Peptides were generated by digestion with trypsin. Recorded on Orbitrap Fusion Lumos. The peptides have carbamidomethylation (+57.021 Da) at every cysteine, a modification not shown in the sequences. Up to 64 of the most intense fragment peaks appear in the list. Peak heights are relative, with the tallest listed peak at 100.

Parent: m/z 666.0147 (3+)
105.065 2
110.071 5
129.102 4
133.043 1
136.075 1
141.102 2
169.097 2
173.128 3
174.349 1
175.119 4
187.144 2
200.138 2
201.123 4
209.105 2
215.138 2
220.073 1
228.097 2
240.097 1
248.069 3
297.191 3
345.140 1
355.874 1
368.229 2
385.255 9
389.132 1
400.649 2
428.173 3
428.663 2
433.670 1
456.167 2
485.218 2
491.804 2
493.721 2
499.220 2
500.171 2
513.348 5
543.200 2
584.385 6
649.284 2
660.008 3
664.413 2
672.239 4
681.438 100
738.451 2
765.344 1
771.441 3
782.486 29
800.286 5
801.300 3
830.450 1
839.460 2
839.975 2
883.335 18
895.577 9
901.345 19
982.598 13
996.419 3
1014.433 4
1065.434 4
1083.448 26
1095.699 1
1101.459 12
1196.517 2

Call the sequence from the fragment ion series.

A neutral mass of 1995.022 Da follows from the precursor at m/z 666.0147 with charge 3+.

y series from the C-terminal end, starting value H2O + H+ (19.018):
y1 175.119: +156.101 = R
y3 385.255: +210.136 = a gap consistent with L/I + P
y4 513.348: +128.093 = K
y5 584.385: +71.037 = A
y6 681.438: +97.053 = P
y7 782.486: +101.048 = T
y8 895.577: +113.091 = L/I
y9 982.598: +87.021 = S
y10 1095.699: +113.101 = L/I
From the final y ion to the full peptide (MH+): 900.33 = a gap (residues unknown)

Reading from the N-terminal end, the b series starts at a proton (1.007):
b2 248.069: +247.062 = a gap consistent with C(+57.02) + S
b4 456.167: +208.098 = a gap consistent with A + H
b5 543.200: +87.033 = S
b6 672.239: +129.039 = E
b7 800.286: +128.047 = Q
b8 901.345: +101.059 = T
b9 1014.433: +113.088 = L/I
b10 1101.459: +87.026 = S

Sequence with mass gaps: [247.062 Da][208.098 Da]SEQTLSLTPAK[210.136 Da]R. Mass does not tell L from I, so L stands for either.

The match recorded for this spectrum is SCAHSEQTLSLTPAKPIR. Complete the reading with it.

247.062 = SC(cam) (calculated 247.063)
208.098 = AH (calculated 208.096)
210.136 = PI (calculated 210.137)
Total: 1995.021 Da calculated, 1995.022 Da from the precursor.

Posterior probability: 0.99
Ions assigned: immonium H at 110.071, immonium C(cam) at 133.043, int PA-CO at 141.102, int PA at 169.097, int LS-CO at 173.128, y1 at 175.119, int TL-CO at 187.144, int AK at 200.138, int LS at 201.123, int AH at 209.105, int TL at 215.138, a2 at 220.073, b2 at 248.069, int PAK at 297.191, int SEQ at 345.140, y3-NH3 at 368.229, y3 at 385.255, b7 2+ at 400.649, a4 at 428.173, b4 at 456.167, y9 2+ at 491.804, y4 at 513.348, b5 at 543.200, y5 at 584.385, b12-H2O 2+ at 649.284, parent-H2O 3+ at 660.008, y6-NH3 at 664.413, b6 at 672.239, y6 at 681.438, y7 at 782.486, b7 at 800.286, y15-H2O 2+ at 830.450, y15 2+ at 839.460, b8-H2O at 883.335, y8 at 895.577, b8 at 901.345, y9 at 982.598, b9-H2O at 996.419, b9 at 1014.433, b10-H2O at 1083.448, y10 at 1095.699, b10 at 1101.459, b11-H2O at 1196.517